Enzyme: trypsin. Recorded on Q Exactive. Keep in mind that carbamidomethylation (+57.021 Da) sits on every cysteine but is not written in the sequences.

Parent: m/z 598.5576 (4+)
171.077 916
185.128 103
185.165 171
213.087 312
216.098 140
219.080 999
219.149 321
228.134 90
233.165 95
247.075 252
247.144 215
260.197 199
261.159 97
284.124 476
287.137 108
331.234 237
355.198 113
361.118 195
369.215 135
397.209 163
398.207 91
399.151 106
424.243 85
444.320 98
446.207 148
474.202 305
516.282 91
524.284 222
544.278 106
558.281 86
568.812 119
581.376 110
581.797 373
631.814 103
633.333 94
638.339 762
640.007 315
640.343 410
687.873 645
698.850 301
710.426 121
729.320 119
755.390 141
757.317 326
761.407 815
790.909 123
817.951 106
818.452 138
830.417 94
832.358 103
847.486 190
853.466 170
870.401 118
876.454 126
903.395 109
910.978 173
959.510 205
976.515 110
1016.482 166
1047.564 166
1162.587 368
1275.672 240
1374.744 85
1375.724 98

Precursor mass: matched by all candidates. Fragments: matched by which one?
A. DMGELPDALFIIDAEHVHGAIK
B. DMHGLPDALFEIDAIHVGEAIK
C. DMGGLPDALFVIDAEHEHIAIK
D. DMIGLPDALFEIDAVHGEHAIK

Answer C: DMGGLPDALFVIDAEHEHIAIK.

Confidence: very strong
Labelled peaks: y2 +IK at 260.197, y3 +A at 331.234, y4 +I at 444.320, y5 +H at 581.376, y6 +E at 710.426, y7 +H at 847.486, y7^2 at 424.243, y8 +E at 976.515, y9 +A at 1047.564, y9^2 at 524.284, y10 +D at 1162.587, y10^2 at 581.797, y11 +I at 1275.672, y11^2 at 638.339, y12 +V at 1374.744, y12^2 at 687.873, y13^2 +F at 761.407, y14^2 +L at 817.951, y15^2 +A at 853.466, y16^2 +D at 910.978, y17^2 +P at 959.510, y17^3 at 640.007, b2 +DM at 247.075, b4 +GG at 361.118, b5 +L at 474.202, b8 +PDA at 757.317, b9 +L at 870.401, a2 at 219.080, a5 at 446.207, a8 at 729.320, internal AL at 185.128, internal PD at 213.087, internal FV-CO at 219.149, internal GGL at 228.134, internal LF-CO at 233.165, internal FV at 247.144, internal LF at 261.159, internal PDA at 284.124, internal LPDA at 397.209, internal PDALF at 544.278, internal LPDA iso1 at 398.207, y17^3 iso1 at 640.343, y14^2 iso1 at 818.452